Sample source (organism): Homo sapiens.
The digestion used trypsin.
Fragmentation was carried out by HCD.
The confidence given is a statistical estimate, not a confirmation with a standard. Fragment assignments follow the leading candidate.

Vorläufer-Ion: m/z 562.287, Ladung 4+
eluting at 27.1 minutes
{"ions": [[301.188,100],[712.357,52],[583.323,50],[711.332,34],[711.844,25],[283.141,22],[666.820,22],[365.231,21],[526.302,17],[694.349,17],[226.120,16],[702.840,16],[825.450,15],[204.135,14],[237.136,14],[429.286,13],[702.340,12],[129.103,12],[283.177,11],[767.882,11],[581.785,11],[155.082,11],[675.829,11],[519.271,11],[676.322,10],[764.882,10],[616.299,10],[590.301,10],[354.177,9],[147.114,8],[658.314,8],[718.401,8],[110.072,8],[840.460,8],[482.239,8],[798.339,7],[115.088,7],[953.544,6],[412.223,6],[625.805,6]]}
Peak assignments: 110.072 -> Imm-H; 129.103 -> y1-H2O; 147.114 -> y1; 155.082 -> int. PG; 204.135 -> y2; 226.120 -> int. PQ; 237.136 -> int. VH; 283.141 -> int. GPQ; 283.177 -> y3-H2O; 301.188 -> y3; 354.177 -> int. PGAGA; 365.231 -> b3; 412.223 -> y4-NH3; 482.239 -> int. PGAGAQ; 526.302 -> y5; 581.785 -> b13²⁺; 583.323 -> y6; 616.299 -> b14-H2O²⁺; 666.820 -> b15-H2O²⁺; 675.829 -> b15²⁺; 694.349 -> y7-H2O; 702.340 -> b16-H2O²⁺; 702.840 -> b16-NH3²⁺; 712.357 -> y7; 718.401 -> b8; 767.882 -> b17²⁺; 825.450 -> y8
Plausible peptides:
- KVHPGAGAQGGSN(+0.98)STALEGPQPGK - tentative
- KVHPGAGAQ(+0.98)GGSNSTALEGPQPGK - doubtful
Positional isomers that this scan does not fully resolve.
Species: Homo sapiens
Neutral mass: 2245.119 Da